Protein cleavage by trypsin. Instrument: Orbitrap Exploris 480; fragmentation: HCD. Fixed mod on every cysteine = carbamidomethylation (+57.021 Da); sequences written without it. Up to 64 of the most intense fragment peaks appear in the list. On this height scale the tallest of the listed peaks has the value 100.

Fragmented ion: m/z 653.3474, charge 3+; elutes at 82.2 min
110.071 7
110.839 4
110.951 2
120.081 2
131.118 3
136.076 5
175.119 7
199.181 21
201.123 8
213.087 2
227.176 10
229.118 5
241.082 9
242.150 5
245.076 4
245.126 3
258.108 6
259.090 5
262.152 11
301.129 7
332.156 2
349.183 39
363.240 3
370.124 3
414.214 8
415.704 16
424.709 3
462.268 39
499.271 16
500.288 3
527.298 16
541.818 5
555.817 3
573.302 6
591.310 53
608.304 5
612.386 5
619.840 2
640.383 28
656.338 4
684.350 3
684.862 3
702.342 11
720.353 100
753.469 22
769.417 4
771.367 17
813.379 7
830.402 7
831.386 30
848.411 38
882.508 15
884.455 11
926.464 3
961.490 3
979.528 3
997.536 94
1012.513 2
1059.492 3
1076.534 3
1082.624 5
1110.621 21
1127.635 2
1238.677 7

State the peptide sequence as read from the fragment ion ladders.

The precursor m/z of 653.3474 at charge 3+ translates to a neutral mass of 1957.020 Da.

The y ions, taken from the C-terminus, build up from water plus a proton (19.018):
y1 175.119: +156.101 = R
y2 262.152: +87.033 = S
y3 349.183: +87.031 = S
y4 462.268: +113.085 = L/I
y5 591.310: +129.042 = E
y6 720.353: +129.043 = E
y7 848.411: +128.058 = Q
y8 961.490: +113.079 = L/I
Final y -> MH+: 996.54 = a stretch that the mass alone does not identify

b series, read from the N-terminus, beginning at a proton (1.007):
b2 227.176: +226.169 = maybe L/I + L/I
b4 527.298: +300.122 = possibly H + Y, or N + W
b5 640.383: +113.085 = L/I
b6 753.469: +113.086 = L/I
b7 882.508: +129.039 = E
b8 997.536: +115.028 = D
b9 1110.621: +113.085 = L/I
b10 1238.677: +128.056 = Q

These singly charged ions give only part of the sequence: {226.169}{300.122}LLEDLQEELSSR. L is written for L/I.

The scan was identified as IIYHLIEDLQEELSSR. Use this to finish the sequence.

226.169 = II (calculated 226.168)
300.122 = YH (calculated 300.122)
Whole peptide: calculated 1957.016 Da, measured 1957.020.

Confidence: very strong, 99%
Fragment assignments: 175.119 y1, 262.152 y2, 349.183 y3, 462.268 y4, 591.310 y5, 720.353 y6, 848.411 y7, 424.709 y7 2+, 961.490 y8, 227.176 b2, 527.298 b4, 640.383 b5, 753.469 b6, 882.508 b7, 997.536 b8, 499.271 b8 2+, 1110.621 b9, 555.817 b9 2+, 1238.677 b10, 619.840 b10 2+, 245.126 y2-NH3, 332.156 y3-NH3, 573.302 y5-H2O, 702.342 y6-H2O, 830.402 y7-H2O, 831.386 y7-NH3, 415.704 y7-H2O 2+, 1059.492 y9-NH3, 979.528 b8-H2O, 199.181 a2, 612.386 a5, 1082.624 a9, 201.123 internal-LS, 229.118 internal-DL, 242.150 internal-LQ, 245.076 internal-ED, 258.108 internal-QE, 301.129 internal-YH, 414.214 internal-IYH, 110.071 immonium H, 136.076 immonium Y